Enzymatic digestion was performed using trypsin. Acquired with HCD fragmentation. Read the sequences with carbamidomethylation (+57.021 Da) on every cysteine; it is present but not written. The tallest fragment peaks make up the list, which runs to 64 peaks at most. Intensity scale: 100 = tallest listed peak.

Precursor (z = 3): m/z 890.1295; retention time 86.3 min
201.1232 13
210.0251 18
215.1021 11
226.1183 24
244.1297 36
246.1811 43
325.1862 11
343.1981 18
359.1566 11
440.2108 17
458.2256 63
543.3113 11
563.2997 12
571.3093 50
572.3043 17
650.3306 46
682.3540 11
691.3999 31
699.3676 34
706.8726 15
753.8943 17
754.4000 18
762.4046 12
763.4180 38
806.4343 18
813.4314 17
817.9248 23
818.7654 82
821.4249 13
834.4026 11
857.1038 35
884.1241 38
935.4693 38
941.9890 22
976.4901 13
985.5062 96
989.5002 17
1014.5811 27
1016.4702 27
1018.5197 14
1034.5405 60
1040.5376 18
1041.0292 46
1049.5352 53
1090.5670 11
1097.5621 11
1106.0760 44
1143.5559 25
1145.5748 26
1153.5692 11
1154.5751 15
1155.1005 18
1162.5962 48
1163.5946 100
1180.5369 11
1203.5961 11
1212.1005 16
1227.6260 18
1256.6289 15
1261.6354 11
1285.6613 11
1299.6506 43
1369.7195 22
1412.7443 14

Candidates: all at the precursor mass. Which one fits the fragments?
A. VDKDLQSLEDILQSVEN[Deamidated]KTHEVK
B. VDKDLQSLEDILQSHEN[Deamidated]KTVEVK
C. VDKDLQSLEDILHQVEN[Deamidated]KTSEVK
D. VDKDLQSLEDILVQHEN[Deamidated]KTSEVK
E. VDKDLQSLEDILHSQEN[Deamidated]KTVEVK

C; VDKDLQSLEDILHQVEN[Deamidated]KTSEVK. In terms of matched b and y ions, the counts are 22 for A, 22 for B, 31 for C, 27 for D and 24 for E.

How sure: secure
Peak assignments: {"y2 +VK": 246.1811, "y5 +TSE": 563.2997, "y6 +K": 691.3999, "y7 +N[Deamidated]": 806.4343, "y8 +E": 935.4693, "y9 +V": 1034.5405, "y10 +Q": 1162.5962, "y11 +H": 1299.6506, "y11^2+": 650.3306, "y12 +L": 1412.7443, "y12^2+": 706.8726, "y13^2+ +I": 763.4180, "y16^2+ +LED": 941.9890, "y17^2+ +S": 985.5062, "y18^2+ +Q": 1049.5352, "y19^2+ +L": 1106.0760, "y20^2+ +D": 1163.5946, "y21^2+ +K": 1227.6260, "y21^3+": 818.7654, "y22^3+ +D": 857.1038, "b2 +VD": 215.1021, "b3 +K": 343.1981, "b4 +D": 458.2256, "b5 +L": 571.3093, "b6 +Q": 699.3676, "b10": 1143.5559, "b11 +I": 1256.6289, "b12 +L": 1369.7195, "b13^2+ +H": 753.8943, "b14^2+ +Q": 817.9248, "b17^2+ +VEN[Deamidated]": 989.5002, "b21^2+": 1212.1005, "b22^2+ +V": 1261.6354, "y10-17": 1145.5748, "y18-18^2+": 1040.5376, "y18-17^2+": 1041.0292, "y19-17^2+": 1097.5621, "y20-18^2+": 1154.5751, "b3-18": 325.1862, "b4-18": 440.2108, "b21-17^2+": 1203.5961, "a5": 543.3113, "precursor-18^3+": 884.1241, "internal SL": 201.1232, "internal DK": 244.1297, "internal DKD": 359.1566, "b13^2+ iso1": 754.4000}